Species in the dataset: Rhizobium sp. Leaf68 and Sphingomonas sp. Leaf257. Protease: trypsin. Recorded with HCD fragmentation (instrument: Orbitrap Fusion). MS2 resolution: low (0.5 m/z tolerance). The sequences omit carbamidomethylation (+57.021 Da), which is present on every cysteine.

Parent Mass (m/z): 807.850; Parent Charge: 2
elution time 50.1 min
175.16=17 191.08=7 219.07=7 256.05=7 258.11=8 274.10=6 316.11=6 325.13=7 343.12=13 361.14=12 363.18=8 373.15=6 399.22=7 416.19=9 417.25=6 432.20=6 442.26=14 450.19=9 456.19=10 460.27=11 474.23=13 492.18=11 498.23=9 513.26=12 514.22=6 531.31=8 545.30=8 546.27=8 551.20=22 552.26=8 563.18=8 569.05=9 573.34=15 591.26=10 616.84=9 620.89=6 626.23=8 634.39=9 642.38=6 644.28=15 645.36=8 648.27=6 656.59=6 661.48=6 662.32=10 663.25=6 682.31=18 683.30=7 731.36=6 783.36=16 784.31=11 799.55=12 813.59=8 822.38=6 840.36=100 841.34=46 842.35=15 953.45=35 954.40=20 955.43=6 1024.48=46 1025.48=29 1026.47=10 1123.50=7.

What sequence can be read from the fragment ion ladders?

Charge 2+ and m/z 807.850 put the neutral mass of the precursor at 1613.685 Da.

We read the y series from the C-terminus, starting from water plus a proton (19.018):
y1 175.16: +156.14 = R
y3 450.19: +275.03 = a gap, perhaps C(+57.02) + D, or F + K/Q, or K/Q + M(+15.99)
y4 551.20: +101.01 = T
y5 682.31: +131.11 = M
y6 783.36: +101.05 = T
y7 840.36: +57.00 = G
y8 953.45: +113.09 = L/I
y9 1024.48: +71.03 = A
y10 1123.50: +99.02 = V
Taking the last y ion from MH+ leaves 491.19 = a gap (residues unknown)

b-ion ladder, read starting at the N-terminus, from a single proton (1.007):
b2 219.07: +218.06 = a gap, perhaps A + F, or A + M(+15.99), or M + S
b4 363.18: +144.11 = a gap, perhaps G + S
b5 492.18: +129.00 = E
b6 591.26: +99.08 = V
b7 662.32: +71.06 = A

Sequence with mass gaps: <218.06><144.11>EVALGTMT<275.03>R. Any L could be I.

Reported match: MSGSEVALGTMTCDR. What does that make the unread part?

218.06 = MS (calculated 218.073)
144.11 = GS (calculated 144.053)
275.03 = C[Carbamidomethyl]D (calculated 275.058)
Its calculated mass is 1613.685 Da, and the precursor gives 1613.685.

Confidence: confident, 99%
Ions assigned:
175.16  y1 +R
450.19  y3 +CD
551.20  y4 +T
682.31  y5 +M
783.36  y6 +T
840.36  y7 +G
953.45  y8 +L
1024.48  y9 +A
1123.50  y10 +V
219.07  b2 +MS
363.18  b4 +GS
492.18  b5 +E
591.26  b6 +V
662.32  b7 +A
432.20  y3-H2O
822.38  y7-H2O
258.11  b3-H2O
474.23  b5-H2O
573.34  b6-H2O
644.28  b7-H2O
191.08  a2
563.18  a6
552.26  y4 isotope
645.36  b7-H2O isotope
683.30  y5 isotope
841.34  y7 isotope
954.40  y8 isotope
1025.48  y9 isotope